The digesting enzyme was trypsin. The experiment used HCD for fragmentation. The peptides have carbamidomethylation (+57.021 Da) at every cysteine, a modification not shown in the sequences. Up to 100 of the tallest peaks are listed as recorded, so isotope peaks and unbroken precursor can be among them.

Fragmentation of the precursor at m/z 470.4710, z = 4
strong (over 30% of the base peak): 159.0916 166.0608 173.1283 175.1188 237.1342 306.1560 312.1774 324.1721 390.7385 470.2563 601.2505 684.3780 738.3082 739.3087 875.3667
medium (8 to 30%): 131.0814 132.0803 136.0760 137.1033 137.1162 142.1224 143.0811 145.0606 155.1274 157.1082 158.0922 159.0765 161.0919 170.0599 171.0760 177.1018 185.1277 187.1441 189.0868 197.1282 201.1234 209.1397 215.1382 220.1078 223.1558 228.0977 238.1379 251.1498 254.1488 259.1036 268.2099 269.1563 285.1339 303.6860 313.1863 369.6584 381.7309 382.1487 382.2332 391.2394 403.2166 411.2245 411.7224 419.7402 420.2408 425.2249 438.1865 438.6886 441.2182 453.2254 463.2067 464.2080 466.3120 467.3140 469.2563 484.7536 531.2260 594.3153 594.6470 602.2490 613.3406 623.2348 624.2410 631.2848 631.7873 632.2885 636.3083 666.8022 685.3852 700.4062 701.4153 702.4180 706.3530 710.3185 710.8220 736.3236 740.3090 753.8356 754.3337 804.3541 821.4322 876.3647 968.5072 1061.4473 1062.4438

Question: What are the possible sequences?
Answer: ASITSSASLWHHCEHR (99%)

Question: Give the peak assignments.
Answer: 131.08 a(2), 157.11 y(1)-H2O, 158.09 y(1)-NH3, 159.08 b(2), 159.09 immonium W, 175.12 y(1), 254.15 b(3)-H2O, 312.18 y(2), 369.66 y(5)++, 438.19 y(6)++, 438.69 y(6)++ isotope, 441.22 y(3), 531.23 y(7)++, 601.25 y(4), 602.25 y(4) isotope, 631.28 y(9)++, 631.79 y(9)++ isotope, 632.29 y(9)++ 2nd isotope, 666.80 y(10)++, 710.32 y(11)++, 710.82 y(11)++ isotope, 738.31 y(5), 739.31 y(5) isotope, 740.31 y(5) 2nd isotope, 753.84 y(12)++, 754.33 y(12)++ isotope, 804.35 y(13)++, 875.37 y(6), 876.36 y(6) isotope, 1061.45 y(7), 1062.44 y(7) isotope

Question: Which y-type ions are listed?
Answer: y1, y2, y3, y4, y5, y6, y7, y9, y10, y11, y12 and y13.

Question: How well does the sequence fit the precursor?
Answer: Referenced to the computed m/z of 470.4721, the error is -2.2 ppm.

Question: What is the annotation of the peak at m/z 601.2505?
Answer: The annotation at m/z 601.2505 is y(4), which stands for the last 4 residues (CEHR), charge 1+.

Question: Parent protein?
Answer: Inositol 1,4,5-triphosphate receptor associated 1 (IRAG1, Q9Y6F6), residues 570 to 585.